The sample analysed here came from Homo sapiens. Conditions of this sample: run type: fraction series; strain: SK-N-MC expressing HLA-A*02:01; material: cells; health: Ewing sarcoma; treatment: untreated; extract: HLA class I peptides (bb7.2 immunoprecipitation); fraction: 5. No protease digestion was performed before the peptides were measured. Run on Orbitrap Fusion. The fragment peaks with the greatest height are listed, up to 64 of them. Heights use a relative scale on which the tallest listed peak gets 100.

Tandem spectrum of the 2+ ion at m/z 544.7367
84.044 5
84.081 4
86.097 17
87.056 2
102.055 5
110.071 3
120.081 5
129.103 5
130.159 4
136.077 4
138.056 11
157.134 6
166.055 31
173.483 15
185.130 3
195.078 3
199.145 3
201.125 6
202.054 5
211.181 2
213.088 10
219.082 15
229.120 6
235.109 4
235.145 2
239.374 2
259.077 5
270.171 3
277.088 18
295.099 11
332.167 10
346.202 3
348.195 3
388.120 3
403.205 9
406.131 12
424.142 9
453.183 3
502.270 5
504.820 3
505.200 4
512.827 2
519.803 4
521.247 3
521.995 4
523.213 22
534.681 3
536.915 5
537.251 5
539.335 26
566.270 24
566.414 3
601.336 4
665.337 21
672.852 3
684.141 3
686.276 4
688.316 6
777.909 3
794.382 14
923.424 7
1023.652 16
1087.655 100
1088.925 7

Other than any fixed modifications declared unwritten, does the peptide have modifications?
Reportable modification: yes; oxidation on M9.

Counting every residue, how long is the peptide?
9 residues in total.

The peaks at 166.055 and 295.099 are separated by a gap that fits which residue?
Delta = 129.044; match: glutamate (E) (residue mass 129.043).

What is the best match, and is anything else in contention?
SIMSFLDEM(+15.99)
P(correct): 0.99

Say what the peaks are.
y1+	166.055
y2+	295.099
y4+	523.213
b2+	201.125
b3+	332.167
b5+	566.270
b7+	794.382
b8+	923.424
y2-H2O+	277.088
y4-H2O+	505.200
internal SFL	348.195
imm E-H2O	84.044
imm L/I	86.097
imm E	102.055
imm F	120.081